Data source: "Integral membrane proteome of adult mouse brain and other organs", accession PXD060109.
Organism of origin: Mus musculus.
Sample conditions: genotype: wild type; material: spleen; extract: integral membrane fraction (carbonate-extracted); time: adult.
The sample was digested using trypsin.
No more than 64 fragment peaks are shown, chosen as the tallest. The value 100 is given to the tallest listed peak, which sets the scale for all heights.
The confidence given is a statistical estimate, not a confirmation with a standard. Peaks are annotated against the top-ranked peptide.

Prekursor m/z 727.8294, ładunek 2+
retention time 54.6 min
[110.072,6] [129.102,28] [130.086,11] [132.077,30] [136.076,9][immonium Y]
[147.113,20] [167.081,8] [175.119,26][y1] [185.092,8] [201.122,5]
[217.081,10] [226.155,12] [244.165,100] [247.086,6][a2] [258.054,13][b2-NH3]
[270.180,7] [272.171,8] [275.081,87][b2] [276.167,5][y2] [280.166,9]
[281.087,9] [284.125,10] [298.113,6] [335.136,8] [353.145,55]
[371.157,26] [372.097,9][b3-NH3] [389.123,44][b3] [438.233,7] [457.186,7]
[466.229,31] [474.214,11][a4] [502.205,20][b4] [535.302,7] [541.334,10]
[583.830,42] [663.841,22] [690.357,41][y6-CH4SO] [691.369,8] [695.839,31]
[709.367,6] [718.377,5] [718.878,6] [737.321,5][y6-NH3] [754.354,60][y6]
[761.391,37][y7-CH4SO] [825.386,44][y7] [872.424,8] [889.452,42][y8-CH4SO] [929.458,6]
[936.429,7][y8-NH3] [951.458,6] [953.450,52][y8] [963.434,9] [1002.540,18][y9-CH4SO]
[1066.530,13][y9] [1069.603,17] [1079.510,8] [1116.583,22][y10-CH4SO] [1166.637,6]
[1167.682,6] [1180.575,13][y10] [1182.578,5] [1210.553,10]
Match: NC[Carbamidomethyl]NIQAPAM[Oxidation]YTR (confidence 0.99)
Modifications: carbamidomethylation on C2 and oxidation on M9
Precursor mass error: +0.0 ppm
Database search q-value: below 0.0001
Organism: Mus musculus
Neutral mass: 1453.644 Da
Residues whose order the peaks leave open: N1-C2, P7-Y10